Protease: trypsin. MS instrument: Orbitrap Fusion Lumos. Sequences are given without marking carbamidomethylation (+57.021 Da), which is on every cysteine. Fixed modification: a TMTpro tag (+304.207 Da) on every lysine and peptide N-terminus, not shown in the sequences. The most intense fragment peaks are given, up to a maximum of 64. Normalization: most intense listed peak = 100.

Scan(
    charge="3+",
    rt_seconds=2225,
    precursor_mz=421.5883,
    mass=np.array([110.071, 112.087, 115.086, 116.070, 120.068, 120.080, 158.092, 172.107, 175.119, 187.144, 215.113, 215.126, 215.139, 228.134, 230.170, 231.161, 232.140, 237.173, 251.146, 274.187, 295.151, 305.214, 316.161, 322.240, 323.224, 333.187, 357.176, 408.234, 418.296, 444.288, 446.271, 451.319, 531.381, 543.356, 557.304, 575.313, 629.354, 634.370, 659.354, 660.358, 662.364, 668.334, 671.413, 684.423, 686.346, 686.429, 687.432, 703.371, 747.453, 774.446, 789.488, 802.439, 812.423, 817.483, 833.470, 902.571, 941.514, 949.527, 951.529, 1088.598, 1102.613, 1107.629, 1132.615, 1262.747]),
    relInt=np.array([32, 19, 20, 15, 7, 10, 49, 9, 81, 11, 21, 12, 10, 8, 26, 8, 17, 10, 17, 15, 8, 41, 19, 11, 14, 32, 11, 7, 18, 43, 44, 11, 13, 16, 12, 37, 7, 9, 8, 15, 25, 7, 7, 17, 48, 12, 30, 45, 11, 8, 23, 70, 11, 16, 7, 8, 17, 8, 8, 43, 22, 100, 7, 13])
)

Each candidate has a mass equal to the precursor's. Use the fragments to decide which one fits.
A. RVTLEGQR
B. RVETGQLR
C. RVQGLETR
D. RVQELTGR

Option D, RVQELTGR. b and y ions that find a matching peak: 4 for A, 4 for B, 5 for C and 9 for D.

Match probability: 99%
Identified fragments: 112.087 = immonium R-NH3, 158.092 = y1-NH3, 175.119 = y1, 215.113 = y2-NH3, 215.126 = y4-NH3^2+, 231.161 = b1^2+, 232.140 = y2, 305.214 = cleaved tag, 316.161 = y3-NH3, 333.187 = y3, 357.176 = internal VQE, 446.271 = y4, 543.356 = b2-NH3, 557.304 = y5-H2O, 575.313 = y5, 671.413 = b3-NH3, 686.346 = y6-NH3, 703.371 = y6, 789.488 = a4, 802.439 = y7, 817.483 = b4, 1262.747 = parent